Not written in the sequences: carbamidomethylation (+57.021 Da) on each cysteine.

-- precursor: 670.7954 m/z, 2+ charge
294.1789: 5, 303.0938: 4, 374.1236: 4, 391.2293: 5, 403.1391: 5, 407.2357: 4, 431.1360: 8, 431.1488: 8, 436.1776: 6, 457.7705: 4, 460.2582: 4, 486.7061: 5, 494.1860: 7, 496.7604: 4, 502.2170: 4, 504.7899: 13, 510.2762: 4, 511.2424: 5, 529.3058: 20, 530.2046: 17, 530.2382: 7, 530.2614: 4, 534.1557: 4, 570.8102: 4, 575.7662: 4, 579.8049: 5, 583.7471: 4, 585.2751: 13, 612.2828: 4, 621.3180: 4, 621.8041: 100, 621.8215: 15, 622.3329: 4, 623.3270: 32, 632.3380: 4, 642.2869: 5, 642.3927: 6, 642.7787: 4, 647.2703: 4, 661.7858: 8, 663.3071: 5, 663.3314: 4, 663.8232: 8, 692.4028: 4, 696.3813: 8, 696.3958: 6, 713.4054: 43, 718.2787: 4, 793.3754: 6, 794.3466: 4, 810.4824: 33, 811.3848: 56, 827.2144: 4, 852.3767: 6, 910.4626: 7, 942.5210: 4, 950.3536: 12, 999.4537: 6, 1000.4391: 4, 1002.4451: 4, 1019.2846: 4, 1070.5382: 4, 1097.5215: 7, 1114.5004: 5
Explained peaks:
- y2 +FK, 294.1789
- y3 +P, 391.2293
- y6 +PRS(+79.97), 811.3848
- y7 +V, 910.4626
- y10^2 +DEE, 642.2869
- b4, 431.1360
- b5 +V, 530.2046
- b8 +PRS(+79.97), 950.3536
- y4-H3PO4, 460.2582
- y6-H3PO4, 713.4054
- y6-H2O, 793.3754
- y6-NH3, 794.3466
- y8-H2O^2, 511.2424
- y9-H3PO4, 1070.5382
- y9-H2O^2, 575.7662
- b8-H3PO4, 852.3767
- precursor-H3PO4^2, 621.8041
- precursor-H2O^2, 661.7858
Assignment: GDEEVPRS(+79.97)PFK
Estimated probability: 0.99
Alternatives: none found
Elemental formula: C55H86N15O22P
Theoretical neutral mass: 1339.5809 Da
Precursor mass error: -3.5 ppm
Share of listed intensity explained: 48%
Backbone bonds with an ion: 5 of 10
Protein match: Filamin-A (FLNA, P21333)
Residues: 1526-1536
Protein's organism: Homo sapiens
Termini: one end was not made by the enzyme

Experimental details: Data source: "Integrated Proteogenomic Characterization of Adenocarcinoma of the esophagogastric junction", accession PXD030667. The sample derives from Homo sapiens. The digestion used trypsin. Instrument | autoflex.